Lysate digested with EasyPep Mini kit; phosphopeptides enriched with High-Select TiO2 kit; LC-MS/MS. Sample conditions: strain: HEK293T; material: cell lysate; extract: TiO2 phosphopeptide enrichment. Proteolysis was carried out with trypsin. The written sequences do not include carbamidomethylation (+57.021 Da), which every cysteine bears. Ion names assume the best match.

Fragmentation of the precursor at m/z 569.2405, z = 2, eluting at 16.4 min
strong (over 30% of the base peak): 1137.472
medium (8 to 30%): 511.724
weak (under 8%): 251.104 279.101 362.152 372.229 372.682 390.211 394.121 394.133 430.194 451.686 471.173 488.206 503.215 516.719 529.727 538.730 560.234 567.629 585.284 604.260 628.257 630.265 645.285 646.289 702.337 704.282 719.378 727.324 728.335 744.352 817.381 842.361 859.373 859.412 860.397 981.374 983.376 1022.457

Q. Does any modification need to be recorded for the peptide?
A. Yes, the peptide bears phosphorylation on Y5.

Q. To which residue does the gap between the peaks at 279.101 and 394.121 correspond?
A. Gap of 115.020 observed, consistent with residue mass 115.027 for aspartate (D).

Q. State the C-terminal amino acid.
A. It is arginine (R).

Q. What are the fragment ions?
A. 251.104 = a2, 279.101 = b2, 372.682 = y5++, 394.121 = b3, 430.194 = y6++, 471.173 = internal-Y[Phospho]AR, 503.215 = y7-NH3++, 511.724 = y7++, 560.234 = p-H2O++, 628.257 = y4-NH3, 645.285 = y4, 727.324 = y5-NH3, 744.352 = y5, 842.361 = y6-NH3, 859.373 = y6, 1022.457 = y7, 1137.472 = p

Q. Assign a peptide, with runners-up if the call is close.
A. DYDVY[Phospho]ARR
Certainty: confident

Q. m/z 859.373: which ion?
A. At m/z 859.373 the ion is y6, which denotes the last 6 residues (DVYARR), charge 1+.

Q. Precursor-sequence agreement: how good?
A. We calculate m/z 569.2399, so the error is +1.1 ppm.

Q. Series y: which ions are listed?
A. y4, y5, y6 and y7.